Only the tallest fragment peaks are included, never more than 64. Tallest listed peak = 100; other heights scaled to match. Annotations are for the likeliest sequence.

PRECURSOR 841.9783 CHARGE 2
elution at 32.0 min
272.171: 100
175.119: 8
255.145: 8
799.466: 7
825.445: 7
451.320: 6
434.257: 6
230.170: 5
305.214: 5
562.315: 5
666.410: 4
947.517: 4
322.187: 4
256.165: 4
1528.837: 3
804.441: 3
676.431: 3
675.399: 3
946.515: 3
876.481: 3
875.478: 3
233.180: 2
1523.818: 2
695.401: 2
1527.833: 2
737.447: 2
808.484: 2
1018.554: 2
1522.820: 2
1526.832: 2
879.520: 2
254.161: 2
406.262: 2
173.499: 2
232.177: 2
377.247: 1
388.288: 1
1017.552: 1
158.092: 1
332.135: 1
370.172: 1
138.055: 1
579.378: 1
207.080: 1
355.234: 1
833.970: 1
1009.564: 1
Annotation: y1 = 451.32, y2 = 579.38, y3 = 666.41, y4 = 737.45, y5 = 808.48, y6 = 879.52, b1 = 434.26, b2 = 562.32, b3 = 675.40, b4 = 804.44, b5 = 875.48, b6 = 946.52, b7 = 1017.55, a1 = 406.26, cleaved tag = 305.21, b5 iso1 = 876.48
Best hit: (+304.21)-EQLEAAASQK(+304.21) (high)
Cleavages seen: 9 of 9
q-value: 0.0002
Taxon: Rattus norvegicus

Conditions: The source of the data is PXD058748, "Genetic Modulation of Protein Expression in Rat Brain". Species of origin: Rattus norvegicus. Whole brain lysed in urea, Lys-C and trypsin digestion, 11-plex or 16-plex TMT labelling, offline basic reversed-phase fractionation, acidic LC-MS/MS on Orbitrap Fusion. Recorded for this sample: material: whole brain. The peptides result from digestion with trypsin. Acquisition details: instrument Orbitrap Fusion, fragmentation HCD.